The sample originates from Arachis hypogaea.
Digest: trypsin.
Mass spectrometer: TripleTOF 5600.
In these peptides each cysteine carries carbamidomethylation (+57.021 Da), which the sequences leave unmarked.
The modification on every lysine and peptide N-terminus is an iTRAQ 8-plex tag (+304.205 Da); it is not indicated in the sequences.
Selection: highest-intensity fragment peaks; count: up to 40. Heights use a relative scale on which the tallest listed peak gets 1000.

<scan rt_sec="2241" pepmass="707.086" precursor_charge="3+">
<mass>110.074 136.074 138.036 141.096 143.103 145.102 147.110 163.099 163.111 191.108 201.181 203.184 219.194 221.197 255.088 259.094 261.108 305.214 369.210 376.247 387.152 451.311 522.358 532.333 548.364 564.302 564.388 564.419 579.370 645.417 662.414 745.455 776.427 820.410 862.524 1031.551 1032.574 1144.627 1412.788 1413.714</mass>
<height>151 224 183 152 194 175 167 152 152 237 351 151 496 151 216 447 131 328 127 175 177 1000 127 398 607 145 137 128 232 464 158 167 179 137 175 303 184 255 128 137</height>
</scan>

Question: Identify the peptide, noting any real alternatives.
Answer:
* VQIVGDDLLVTNPK (prob. 99%)

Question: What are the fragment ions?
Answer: 451.311 (y1), 548.364 (y2), 645.417 (b3), 532.333 (b2), 1031.551 (b7), 1144.627 (b8), 862.524 (y5), 745.455 (y4-H2O), 662.414 (y3)

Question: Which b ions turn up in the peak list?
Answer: b2, b3, b7 and b8.